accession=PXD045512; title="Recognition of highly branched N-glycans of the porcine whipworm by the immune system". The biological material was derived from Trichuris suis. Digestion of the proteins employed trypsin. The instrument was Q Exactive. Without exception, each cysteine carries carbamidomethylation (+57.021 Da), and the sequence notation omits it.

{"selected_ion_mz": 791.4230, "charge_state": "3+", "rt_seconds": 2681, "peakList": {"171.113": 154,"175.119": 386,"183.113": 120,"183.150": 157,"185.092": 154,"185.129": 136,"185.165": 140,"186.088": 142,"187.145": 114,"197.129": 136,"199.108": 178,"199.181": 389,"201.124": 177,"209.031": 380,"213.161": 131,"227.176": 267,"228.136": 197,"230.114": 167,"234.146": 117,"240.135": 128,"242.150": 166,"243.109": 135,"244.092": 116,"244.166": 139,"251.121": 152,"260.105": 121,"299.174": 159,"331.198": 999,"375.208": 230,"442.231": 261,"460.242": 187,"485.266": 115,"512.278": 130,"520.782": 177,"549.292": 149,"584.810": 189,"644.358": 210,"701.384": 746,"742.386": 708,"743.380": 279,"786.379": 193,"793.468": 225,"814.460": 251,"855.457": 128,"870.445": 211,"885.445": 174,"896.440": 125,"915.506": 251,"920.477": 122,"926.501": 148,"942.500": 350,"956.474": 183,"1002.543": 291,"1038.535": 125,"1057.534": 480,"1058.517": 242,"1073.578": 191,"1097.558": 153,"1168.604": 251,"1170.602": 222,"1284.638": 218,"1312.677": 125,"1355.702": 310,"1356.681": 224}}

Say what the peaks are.
234.15: y2 +SK; 331.20: y3 +P; 460.24: y4 +E; 644.36: y6 +AL; 701.38: y7 +G; 814.46: y8 +I; 915.51: y9 +T; 1002.54: y10 +S; 1073.58: y11 +A; 171.11: b2 +LG; 512.28: b5 +NNL; 870.45: b9; 1097.56: b12 +VAG; 1168.60: b13 +A; 442.23: y4-H2O; 743.38: y16-NH3^2+; 242.15: int. IGA; 260.11: int. GAM

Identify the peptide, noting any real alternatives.
LGNNLGMIGVAGAMASTIGALEPSK, 0.90